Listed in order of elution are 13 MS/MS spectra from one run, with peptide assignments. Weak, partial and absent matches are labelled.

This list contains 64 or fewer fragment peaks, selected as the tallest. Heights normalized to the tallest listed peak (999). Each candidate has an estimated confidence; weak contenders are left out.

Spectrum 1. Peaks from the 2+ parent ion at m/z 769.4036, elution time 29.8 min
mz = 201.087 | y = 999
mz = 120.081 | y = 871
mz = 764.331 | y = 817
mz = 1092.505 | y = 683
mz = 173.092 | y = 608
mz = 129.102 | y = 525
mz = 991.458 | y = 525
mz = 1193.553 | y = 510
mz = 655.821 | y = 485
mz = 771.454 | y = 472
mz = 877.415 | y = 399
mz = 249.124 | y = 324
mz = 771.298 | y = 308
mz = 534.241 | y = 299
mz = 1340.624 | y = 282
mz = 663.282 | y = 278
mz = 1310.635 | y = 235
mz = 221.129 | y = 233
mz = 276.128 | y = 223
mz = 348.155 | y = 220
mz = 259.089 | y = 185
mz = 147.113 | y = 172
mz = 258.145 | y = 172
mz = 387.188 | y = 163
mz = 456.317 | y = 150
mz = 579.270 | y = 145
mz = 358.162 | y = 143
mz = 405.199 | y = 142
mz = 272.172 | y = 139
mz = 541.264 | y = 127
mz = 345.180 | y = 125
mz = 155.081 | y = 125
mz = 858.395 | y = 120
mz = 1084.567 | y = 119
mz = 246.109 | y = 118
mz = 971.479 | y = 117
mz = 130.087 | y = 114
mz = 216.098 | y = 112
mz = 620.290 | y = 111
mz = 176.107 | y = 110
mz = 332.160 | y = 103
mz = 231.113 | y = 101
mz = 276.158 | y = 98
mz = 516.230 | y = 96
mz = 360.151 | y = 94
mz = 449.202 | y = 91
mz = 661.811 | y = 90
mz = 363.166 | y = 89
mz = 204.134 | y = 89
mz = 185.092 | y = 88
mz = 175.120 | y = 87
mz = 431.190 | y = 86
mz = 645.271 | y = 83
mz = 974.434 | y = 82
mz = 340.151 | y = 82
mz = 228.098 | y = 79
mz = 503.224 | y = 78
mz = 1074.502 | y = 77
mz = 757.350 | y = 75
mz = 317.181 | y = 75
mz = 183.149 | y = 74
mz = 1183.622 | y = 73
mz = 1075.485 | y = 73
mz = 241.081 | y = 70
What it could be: {"VKPLQDQNELFGK + a sodium ion in place of a proton (+21.982 Da) (site open)": "40%", "none of these": "60%"}
Fragment annotation: 147.113 y1, 204.134 y2, 1310.635 y11, 655.821 y11^2, 129.102 y1-H2O, 130.087 y1-NH3, 120.081 F immonium

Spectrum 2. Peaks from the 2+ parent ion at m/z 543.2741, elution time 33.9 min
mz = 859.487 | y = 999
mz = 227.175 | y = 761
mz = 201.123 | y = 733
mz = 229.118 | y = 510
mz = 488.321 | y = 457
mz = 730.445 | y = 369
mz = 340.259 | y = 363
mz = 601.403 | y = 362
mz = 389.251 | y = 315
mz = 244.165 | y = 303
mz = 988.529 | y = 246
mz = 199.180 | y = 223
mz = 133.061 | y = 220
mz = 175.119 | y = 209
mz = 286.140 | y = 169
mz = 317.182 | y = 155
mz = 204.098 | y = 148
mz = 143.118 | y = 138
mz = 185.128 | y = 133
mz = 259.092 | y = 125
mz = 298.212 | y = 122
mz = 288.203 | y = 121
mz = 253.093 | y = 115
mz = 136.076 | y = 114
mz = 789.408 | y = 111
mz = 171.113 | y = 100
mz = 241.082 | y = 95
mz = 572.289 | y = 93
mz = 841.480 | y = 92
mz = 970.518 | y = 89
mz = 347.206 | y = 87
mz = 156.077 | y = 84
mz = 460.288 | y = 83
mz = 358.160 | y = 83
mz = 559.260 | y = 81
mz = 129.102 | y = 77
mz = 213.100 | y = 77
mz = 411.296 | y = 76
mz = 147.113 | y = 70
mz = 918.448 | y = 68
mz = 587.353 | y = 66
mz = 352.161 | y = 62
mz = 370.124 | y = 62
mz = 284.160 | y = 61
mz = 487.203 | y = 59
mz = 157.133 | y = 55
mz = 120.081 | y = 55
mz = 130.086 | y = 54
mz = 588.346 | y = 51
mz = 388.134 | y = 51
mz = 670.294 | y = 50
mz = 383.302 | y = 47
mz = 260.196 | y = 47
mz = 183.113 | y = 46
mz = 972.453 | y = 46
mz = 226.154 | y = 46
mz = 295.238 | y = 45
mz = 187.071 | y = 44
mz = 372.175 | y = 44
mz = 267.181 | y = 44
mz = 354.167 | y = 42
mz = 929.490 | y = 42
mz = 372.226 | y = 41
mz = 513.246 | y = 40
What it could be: {"IGDLQAFQGH": "80%", "none of these": "20%"}
Fragment annotation: 156.077 y1, 213.100 y2, 559.260 y5, 972.453 y9, 171.113 b2, 286.140 b3, 670.294 y6-NH3, 143.118 a2, 120.081 F immonium

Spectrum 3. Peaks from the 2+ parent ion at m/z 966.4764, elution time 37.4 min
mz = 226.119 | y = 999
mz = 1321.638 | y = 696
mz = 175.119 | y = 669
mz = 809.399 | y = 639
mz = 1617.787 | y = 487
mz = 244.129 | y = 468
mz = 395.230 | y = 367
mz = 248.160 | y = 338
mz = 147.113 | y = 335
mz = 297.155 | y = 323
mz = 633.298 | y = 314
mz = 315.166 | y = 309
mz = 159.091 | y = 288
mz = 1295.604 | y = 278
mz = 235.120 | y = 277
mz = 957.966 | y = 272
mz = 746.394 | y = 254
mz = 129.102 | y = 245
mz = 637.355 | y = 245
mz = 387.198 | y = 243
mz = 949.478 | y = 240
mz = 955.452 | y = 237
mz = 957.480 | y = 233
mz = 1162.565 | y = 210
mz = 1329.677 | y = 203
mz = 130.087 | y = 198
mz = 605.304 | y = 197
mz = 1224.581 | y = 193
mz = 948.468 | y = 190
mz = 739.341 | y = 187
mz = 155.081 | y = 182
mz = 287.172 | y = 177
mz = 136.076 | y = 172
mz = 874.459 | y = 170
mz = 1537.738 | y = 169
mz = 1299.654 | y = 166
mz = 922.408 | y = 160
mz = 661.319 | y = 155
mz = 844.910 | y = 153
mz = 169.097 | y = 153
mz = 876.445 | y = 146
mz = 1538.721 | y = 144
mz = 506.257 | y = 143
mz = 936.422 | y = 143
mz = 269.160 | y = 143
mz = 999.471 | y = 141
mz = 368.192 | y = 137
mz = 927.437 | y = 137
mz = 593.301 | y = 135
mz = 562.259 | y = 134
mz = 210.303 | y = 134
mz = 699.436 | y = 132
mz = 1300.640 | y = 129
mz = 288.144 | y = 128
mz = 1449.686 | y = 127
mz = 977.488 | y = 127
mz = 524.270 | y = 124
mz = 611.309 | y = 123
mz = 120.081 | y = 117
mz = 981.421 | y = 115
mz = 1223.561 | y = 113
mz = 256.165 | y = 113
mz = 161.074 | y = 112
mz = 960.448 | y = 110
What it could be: {"ATAAPAGAPPQPQDLEFTK with a sodium ion in place of a proton (+21.982 Da) (unlocalised)": "90%"}
Fragment annotation: 147.113 y1, 248.160 y2, 395.230 y3, 524.270 y4, 637.355 y5, 999.471 y8, 1224.581 y10, 1321.638 y11, 661.319 y11^2, 1449.686 y13, 1617.787 y15, 809.399 y15^2, 844.910 y16^2, 244.129 b3, 315.166 b4, 611.309 b8, 1295.604 b14, 1537.738 b16, 129.102 y1-H2O, 130.087 y1-NH3, 506.257 y4-H2O, 155.081 b2-H2O, 226.119 b3-H2O, 297.155 b4-H2O, 593.301 b8-H2O, 287.172 a4, 957.480 prec-H2O^2, 957.966 prec-NH3^2, 169.097 internal AP, 120.081 F immonium

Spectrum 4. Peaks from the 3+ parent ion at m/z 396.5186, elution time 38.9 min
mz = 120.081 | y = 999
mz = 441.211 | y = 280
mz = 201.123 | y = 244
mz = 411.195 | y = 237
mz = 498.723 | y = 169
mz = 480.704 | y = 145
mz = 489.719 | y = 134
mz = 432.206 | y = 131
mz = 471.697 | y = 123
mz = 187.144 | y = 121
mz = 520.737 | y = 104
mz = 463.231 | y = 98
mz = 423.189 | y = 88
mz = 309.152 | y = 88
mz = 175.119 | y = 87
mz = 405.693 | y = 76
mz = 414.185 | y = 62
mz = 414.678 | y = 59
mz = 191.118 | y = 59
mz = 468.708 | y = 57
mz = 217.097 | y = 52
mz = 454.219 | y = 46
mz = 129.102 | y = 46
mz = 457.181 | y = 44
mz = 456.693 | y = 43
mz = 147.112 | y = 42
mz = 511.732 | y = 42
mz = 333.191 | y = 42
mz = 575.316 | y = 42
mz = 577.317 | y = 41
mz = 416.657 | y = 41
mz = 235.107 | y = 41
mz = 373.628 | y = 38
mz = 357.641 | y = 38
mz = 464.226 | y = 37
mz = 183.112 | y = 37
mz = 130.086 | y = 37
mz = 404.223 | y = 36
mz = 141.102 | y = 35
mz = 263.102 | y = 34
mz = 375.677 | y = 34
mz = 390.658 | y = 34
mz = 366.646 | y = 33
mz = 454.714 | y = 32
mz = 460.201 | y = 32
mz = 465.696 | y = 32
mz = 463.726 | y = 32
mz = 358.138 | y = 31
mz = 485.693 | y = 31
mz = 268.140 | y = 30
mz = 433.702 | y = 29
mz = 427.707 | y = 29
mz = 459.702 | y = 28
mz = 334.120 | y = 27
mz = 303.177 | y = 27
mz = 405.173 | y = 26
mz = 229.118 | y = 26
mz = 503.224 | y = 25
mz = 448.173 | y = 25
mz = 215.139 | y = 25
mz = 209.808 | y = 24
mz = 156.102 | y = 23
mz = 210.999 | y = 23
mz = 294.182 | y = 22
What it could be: {"FDAGELITQR, carrying a calcium ion in place of two protons (+37.947 Da) at an undetermined site": "40%", "none of these": "60%"}
Fragment annotation: 175.119 y1, 303.177 y2, 404.223 y3, 427.707 y7^2, 309.152 y8^3, 520.737 y9^2, 263.102 b2, 454.219 y8-H2O^2, 454.714 y8-NH3^2, 511.732 y9-H2O^2, 235.107 a2, 120.081 F immonium

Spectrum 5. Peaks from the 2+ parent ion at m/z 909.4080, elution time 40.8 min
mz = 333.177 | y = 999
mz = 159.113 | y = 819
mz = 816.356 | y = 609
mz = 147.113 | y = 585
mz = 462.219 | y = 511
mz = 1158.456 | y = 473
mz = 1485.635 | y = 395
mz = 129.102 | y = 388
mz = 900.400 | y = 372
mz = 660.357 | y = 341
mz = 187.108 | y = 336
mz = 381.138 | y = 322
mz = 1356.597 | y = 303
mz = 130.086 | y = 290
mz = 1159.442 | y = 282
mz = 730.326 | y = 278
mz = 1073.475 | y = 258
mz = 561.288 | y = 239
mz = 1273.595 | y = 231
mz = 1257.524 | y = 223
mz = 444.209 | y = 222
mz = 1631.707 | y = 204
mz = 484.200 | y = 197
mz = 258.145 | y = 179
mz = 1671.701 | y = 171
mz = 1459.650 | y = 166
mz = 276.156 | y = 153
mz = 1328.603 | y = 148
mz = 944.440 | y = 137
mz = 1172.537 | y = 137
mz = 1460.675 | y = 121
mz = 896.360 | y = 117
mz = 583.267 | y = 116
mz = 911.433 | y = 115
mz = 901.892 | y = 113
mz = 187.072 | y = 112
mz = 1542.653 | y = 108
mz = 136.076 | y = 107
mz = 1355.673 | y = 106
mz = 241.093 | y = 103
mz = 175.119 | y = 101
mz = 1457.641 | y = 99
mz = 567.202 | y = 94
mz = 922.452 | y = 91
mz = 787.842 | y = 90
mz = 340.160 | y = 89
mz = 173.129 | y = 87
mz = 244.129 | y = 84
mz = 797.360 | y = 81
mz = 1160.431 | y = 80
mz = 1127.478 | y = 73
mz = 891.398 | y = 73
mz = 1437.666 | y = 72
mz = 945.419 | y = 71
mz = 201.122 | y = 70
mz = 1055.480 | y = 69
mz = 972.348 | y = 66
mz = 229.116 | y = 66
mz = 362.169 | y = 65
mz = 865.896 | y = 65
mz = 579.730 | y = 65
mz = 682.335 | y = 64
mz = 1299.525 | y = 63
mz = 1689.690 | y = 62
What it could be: unknown

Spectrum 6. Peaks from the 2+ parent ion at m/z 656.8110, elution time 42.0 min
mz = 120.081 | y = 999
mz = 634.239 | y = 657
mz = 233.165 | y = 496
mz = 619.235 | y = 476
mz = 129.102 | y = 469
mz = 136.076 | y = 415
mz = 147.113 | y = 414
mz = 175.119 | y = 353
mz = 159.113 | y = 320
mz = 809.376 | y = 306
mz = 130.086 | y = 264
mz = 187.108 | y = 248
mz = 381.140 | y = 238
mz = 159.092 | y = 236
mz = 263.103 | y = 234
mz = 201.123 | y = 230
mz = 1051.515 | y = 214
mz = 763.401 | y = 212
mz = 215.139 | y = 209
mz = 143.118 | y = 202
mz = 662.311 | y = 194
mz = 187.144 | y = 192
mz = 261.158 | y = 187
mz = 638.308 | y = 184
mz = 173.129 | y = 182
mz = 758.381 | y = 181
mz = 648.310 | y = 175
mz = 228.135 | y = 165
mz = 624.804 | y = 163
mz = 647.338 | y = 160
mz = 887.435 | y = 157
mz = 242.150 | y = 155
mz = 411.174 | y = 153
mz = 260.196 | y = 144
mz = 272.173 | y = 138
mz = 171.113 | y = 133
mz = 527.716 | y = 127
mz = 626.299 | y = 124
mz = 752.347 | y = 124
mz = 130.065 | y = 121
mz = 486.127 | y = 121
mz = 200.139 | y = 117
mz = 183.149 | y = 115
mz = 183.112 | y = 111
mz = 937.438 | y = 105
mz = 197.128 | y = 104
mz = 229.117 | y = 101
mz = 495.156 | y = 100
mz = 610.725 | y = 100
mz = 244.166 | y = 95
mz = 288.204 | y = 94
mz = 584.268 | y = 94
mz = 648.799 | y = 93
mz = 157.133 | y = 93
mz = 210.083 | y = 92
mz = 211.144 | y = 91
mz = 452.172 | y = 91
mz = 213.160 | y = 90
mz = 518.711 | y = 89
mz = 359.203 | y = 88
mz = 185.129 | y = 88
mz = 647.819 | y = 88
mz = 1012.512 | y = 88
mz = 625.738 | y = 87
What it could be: {"FDLQFSTDSPR": "85%", "none of these": "15%"}
Fragment annotation: 175.119 y1, 272.173 y2, 359.203 y3, 662.311 y6, 809.376 y7, 937.438 y8, 263.103 b2, 120.081 F immonium

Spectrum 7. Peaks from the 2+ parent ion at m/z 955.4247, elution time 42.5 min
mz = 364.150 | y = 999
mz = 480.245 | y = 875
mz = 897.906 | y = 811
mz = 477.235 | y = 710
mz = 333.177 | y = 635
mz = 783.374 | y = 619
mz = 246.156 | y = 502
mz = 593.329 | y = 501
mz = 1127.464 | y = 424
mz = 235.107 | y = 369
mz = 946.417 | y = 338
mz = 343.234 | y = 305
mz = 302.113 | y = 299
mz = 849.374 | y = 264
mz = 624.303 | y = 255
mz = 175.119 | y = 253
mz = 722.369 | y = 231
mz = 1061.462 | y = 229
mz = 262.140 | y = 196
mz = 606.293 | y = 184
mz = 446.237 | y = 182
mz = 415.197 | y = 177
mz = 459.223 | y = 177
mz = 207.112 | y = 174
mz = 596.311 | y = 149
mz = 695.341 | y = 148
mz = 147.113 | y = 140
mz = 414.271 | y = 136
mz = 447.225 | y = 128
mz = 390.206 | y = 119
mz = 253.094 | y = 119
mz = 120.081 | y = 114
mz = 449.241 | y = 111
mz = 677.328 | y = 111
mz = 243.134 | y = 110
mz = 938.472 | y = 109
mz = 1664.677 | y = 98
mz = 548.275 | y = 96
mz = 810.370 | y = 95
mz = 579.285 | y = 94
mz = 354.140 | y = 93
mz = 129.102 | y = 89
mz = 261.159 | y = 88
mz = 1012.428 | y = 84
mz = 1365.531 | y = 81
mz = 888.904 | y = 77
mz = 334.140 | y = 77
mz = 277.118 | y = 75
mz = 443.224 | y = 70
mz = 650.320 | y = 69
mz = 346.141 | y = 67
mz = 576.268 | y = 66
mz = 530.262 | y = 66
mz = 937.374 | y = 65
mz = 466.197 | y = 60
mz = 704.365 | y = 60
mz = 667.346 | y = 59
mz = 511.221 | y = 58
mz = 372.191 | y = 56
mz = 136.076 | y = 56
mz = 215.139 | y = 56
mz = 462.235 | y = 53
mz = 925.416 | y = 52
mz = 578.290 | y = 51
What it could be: {"DWILPSDYDHAEAEAR plus a sodium ion in place of a proton (+21.982 Da), site not determined": "90%"}
Fragment annotation: 175.119 y1, 246.156 y2, 446.237 y4, 783.374 y7, 1061.462 y9, 897.906 y15^2, 302.113 b2, 415.197 b3, 849.374 b7, 1127.464 b9, 1664.677 b14, 1365.531 y12-NH3, 888.904 y15-H2O^2, 946.417 prec-H2O^2, 136.076 Y immonium

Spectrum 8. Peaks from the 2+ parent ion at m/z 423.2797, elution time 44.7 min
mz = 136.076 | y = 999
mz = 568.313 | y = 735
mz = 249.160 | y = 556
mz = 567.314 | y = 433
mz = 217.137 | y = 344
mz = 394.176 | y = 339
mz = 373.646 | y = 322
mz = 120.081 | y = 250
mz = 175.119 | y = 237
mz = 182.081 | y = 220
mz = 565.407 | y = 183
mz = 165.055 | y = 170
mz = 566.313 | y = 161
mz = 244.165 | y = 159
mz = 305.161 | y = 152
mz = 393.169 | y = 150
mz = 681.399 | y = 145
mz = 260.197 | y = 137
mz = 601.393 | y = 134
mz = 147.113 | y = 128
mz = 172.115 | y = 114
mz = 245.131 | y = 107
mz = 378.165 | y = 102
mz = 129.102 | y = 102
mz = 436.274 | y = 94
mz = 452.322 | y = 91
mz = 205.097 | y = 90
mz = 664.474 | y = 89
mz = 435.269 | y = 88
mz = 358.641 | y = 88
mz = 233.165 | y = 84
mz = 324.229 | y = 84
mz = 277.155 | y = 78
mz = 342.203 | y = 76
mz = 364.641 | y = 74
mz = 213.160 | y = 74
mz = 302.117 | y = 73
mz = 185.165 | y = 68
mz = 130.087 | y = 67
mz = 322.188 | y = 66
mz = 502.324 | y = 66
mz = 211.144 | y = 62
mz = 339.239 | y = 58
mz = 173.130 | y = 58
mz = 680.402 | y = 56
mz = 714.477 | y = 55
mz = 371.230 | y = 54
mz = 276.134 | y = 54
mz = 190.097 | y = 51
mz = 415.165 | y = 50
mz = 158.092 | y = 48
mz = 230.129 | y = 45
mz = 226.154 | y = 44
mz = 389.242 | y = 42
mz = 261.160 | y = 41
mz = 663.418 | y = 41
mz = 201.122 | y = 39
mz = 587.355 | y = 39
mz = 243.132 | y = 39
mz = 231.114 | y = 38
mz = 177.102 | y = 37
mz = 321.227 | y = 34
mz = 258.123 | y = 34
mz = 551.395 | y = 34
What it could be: {"KPLILVY": "45%", "none of these": "55%"}
Fragment annotation: 182.081 y1, 226.154 b2, 339.239 b3, 452.322 b4, 565.407 b5, 664.474 b6, 321.227 b3-H2O, 324.229 b6-NH3^2, 136.076 Y immonium

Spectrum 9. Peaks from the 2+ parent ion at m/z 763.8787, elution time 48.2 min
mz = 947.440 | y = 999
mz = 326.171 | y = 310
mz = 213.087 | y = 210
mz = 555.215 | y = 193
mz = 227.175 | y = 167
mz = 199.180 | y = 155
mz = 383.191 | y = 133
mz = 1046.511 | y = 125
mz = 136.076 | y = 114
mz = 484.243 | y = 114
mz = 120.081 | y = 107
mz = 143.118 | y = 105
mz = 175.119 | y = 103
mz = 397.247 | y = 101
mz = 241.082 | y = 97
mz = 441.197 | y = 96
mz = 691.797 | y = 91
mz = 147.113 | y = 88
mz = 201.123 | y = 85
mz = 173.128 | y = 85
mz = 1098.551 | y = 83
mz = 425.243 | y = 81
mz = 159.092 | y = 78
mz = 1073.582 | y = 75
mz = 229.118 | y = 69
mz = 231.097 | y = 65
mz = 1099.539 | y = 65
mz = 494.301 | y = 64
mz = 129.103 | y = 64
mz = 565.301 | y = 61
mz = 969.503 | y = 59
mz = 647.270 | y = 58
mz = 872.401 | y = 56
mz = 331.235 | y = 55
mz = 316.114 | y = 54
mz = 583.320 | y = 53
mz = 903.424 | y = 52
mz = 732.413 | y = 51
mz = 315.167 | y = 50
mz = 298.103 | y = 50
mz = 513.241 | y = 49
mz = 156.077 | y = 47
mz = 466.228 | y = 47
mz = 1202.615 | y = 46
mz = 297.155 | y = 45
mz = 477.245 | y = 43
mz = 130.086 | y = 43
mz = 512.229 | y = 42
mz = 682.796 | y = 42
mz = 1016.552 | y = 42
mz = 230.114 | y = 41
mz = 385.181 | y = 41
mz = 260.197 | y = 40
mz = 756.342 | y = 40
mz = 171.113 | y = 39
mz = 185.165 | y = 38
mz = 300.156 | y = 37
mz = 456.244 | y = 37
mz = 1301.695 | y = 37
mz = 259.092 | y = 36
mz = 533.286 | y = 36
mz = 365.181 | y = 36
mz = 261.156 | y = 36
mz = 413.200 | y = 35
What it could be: {"EEGIENFDVYAIK": "95%"}
Fragment annotation: 147.113 y1, 260.197 y2, 331.235 y3, 494.301 y4, 969.503 y8, 1098.551 y9, 259.092 b2, 316.114 b3, 129.103 y1-H2O, 130.086 y1-NH3, 241.082 b2-H2O, 298.103 b3-H2O, 231.097 a2, 120.081 F immonium, 136.076 Y immonium

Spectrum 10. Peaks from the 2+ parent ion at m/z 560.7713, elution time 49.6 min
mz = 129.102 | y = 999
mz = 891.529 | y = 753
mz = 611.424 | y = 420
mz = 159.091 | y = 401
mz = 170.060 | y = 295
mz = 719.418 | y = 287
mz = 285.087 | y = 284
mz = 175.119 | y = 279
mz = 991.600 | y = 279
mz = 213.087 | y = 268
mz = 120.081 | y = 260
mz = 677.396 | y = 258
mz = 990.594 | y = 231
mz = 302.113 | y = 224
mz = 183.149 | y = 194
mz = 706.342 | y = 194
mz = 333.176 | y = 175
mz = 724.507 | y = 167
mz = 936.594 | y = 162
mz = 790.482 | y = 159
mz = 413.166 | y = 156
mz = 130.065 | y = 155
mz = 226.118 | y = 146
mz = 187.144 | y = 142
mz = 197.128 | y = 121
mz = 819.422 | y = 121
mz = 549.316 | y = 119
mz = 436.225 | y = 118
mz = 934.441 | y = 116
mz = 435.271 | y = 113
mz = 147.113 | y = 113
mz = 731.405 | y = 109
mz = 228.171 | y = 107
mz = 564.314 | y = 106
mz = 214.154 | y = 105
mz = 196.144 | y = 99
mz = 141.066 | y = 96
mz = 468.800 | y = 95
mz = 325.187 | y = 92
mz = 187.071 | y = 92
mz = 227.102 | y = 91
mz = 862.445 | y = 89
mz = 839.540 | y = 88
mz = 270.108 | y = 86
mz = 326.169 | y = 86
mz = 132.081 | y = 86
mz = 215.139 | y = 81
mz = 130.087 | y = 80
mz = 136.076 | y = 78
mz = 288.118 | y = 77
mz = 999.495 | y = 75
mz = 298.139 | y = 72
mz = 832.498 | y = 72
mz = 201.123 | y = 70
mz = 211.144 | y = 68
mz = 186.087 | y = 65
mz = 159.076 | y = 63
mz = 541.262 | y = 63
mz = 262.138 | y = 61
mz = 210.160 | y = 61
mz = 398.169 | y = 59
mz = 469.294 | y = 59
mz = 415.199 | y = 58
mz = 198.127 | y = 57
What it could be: {"WDLFPEADK": "90%"}
Fragment annotation: 147.113 y1, 262.138 y2, 333.176 y3, 706.342 y6, 819.422 y7, 934.441 y8, 302.113 b2, 415.199 b3, 129.102 y1-H2O, 130.087 y1-NH3, 541.262 y5-H2O, 120.081 F immonium, 159.091 W immonium

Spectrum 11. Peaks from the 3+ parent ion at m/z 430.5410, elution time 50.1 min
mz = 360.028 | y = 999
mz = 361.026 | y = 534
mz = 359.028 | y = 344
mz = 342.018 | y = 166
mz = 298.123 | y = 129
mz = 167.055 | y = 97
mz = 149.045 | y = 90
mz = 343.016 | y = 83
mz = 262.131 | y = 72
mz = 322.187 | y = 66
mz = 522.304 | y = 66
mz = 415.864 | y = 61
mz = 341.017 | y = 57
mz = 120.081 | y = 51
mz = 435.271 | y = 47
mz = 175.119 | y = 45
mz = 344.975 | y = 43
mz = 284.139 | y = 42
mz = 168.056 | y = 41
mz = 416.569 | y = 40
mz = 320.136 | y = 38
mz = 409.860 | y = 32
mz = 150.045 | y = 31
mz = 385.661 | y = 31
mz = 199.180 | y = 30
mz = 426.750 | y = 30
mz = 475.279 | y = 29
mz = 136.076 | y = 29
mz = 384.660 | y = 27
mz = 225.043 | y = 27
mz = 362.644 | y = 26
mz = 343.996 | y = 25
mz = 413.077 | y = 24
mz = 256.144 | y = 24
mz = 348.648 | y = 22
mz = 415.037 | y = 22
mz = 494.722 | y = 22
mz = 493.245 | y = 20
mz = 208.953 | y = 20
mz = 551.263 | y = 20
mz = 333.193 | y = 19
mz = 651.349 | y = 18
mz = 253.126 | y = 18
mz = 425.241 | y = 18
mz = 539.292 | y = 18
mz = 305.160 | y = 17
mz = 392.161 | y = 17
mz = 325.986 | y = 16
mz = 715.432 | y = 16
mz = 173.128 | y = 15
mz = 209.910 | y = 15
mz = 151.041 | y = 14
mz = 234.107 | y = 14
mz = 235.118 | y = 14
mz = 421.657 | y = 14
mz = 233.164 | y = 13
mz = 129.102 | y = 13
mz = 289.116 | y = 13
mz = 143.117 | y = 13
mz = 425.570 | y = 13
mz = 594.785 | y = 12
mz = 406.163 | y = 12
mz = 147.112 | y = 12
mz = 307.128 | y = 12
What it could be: {"TSLALDESLFR + a calcium ion in place of two protons (+37.947 Da) (site open)": "40%", "none of these": "60%"}
Fragment annotation: 175.119 y1, 322.187 y2, 435.271 y3, 522.304 y4, 651.349 y5, 494.722 y8^2, 551.263 y9^2, 594.785 y10^2, 305.160 y2-NH3, 120.081 F immonium

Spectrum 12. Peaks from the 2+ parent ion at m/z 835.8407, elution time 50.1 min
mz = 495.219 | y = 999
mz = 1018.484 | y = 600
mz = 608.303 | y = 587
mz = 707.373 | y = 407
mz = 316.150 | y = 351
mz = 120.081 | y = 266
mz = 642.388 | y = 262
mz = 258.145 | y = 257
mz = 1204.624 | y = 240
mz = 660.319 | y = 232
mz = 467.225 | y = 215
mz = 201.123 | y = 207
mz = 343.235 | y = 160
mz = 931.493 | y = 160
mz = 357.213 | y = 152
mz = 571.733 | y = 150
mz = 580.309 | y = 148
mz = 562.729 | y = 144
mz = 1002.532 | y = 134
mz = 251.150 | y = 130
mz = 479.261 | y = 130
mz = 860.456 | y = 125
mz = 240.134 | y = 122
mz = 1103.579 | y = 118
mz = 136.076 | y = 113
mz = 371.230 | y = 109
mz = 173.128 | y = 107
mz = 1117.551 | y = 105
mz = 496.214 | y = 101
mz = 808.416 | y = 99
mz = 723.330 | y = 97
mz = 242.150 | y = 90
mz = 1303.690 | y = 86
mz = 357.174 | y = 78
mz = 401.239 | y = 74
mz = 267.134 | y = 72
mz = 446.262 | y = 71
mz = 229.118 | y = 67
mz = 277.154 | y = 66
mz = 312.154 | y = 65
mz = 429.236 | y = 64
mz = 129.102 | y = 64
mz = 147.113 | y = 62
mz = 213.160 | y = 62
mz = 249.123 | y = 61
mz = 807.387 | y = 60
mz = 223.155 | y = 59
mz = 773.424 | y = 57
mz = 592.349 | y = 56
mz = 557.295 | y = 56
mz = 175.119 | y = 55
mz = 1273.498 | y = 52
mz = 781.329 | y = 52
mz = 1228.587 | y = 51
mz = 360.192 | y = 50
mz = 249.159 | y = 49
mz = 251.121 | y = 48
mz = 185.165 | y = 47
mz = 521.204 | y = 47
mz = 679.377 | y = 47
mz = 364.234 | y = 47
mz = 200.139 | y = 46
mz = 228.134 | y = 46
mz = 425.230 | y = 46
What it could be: {"PSQMEHAMETMMFT": "65%", "none of these": "35%"}
Fragment annotation: 267.134 y2, 781.329 b7, 521.204 b9^2, 571.733 b10^2, 1273.498 b11, 249.123 y2-H2O, 562.729 b10-H2O^2, 120.081 F immonium

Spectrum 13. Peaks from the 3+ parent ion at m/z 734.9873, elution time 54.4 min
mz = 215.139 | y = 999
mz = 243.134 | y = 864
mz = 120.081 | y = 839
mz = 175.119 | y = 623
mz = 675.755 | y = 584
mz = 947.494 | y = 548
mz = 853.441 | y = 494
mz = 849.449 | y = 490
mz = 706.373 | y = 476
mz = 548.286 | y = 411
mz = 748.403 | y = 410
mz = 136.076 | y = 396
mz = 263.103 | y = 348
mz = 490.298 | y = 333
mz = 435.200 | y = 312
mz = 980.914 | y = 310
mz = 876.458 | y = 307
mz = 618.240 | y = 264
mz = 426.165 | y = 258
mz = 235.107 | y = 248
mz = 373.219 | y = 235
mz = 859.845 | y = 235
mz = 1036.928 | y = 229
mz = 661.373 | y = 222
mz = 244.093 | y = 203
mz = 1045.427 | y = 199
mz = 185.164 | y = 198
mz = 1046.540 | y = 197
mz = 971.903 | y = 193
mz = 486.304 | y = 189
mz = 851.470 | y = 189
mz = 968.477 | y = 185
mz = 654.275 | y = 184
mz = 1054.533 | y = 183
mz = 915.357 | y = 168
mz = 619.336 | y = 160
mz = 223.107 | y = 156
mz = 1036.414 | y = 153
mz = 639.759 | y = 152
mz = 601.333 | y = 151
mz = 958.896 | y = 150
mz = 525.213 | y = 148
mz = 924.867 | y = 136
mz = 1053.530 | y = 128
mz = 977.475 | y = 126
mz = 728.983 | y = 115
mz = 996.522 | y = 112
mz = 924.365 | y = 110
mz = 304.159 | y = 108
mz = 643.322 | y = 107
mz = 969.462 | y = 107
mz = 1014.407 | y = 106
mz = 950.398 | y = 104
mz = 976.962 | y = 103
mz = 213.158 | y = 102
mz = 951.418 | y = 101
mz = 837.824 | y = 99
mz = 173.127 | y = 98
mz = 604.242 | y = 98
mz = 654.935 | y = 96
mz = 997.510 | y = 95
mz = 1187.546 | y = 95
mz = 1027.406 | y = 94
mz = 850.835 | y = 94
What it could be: {"IEIESFYEGEDFSETLTR with a calcium ion in place of two protons (+37.947 Da); the site is not settled": "90%"}
Fragment annotation: 175.119 y1, 490.298 y4, 619.336 y5, 706.373 y6, 853.441 y7, 859.845 y14^2, 924.365 y15^2, 980.914 y16^2, 654.275 y16^3, 1045.427 y17^2, 243.134 b2, 601.333 y5-H2O, 850.835 y14-H2O^2, 915.357 y15-H2O^2, 971.903 y16-H2O^2, 215.139 a2, 728.983 prec-H2O^3, 235.107 internal SF, 263.103 internal DF, 120.081 F immonium, 136.076 Y immonium, 924.867 y15^2+i

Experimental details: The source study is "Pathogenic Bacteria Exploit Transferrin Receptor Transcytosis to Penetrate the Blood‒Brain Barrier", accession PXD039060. The sample was obtained from Homo sapiens. Bacteria cross-linked to magnetic beads infected HBMECs (4 h); cells lysed by needle, bacteria-containing vesicles isolated magnetically, boiled in SDS buffer, SDS-PAGE; LC-MS/MS on Q Exactive HF, Proteome Discoverer. Peptides were produced with trypsin as the protease. The peptide ions were fragmented by HCD; the mass spectrometer was Q Exactive HF.